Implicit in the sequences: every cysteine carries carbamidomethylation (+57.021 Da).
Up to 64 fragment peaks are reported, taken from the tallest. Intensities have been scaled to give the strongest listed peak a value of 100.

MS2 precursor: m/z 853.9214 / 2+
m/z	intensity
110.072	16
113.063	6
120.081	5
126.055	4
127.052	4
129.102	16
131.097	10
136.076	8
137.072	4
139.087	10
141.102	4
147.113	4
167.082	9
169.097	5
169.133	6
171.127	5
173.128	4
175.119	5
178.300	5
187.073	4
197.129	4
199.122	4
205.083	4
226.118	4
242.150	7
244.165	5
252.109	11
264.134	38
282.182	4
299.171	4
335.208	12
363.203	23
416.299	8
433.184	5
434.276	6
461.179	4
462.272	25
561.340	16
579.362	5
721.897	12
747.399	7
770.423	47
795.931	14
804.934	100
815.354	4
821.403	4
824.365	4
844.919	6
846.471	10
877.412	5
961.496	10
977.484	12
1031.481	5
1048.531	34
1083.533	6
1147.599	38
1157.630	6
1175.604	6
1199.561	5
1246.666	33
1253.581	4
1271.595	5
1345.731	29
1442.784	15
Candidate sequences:
#1 S[+79.9663]PPVVVSDVSEDKLR (99%)
Modifications: phosphorylation on S1
Molecular formula: C70H120N19O28P
Error: -0.3 ppm
Backbone bonds with an ion: 11 of 14
Source protein: E3 ubiquitin ligase PQT3-like (At5g47430, B9DFV2)
Location: 866-880
Fragment matches:
ion	m/z
y1	175.119
y3	416.299
y6	747.399
y7	846.471
y8	961.496
y9	1048.531
y10	1147.599
y11	1246.666
y12	1345.731
y13	1442.784
y13^2	721.897
y14^2	770.423
b4	461.179
b2-H3PO4	167.082
b3-H3PO4	264.134
b4-H3PO4	363.203
b5-H3PO4	462.272
b6-H3PO4	561.340
a4	433.184
precursor-H3PO4^2	804.934
precursor-H2O^2	844.919
internal-PV-CO	169.133
internal-PV	197.129

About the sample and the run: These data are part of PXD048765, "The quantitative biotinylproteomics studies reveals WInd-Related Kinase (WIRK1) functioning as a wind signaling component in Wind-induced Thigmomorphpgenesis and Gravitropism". Organism of origin: Arabidopsis thaliana. Arabidopsis transgenic plants expressing TurboID alone or fused to MKK1 or MKK2 were grown with biotin and estradiol, given a short wind treatment, and analysed by proximity-labeling biotinylproteomics with 15N/14N metabolic labeling. The aim was to find proteins near MKK1 and MKK2 in wind force signaling. The data come from Orbitrap Fusion Lumos.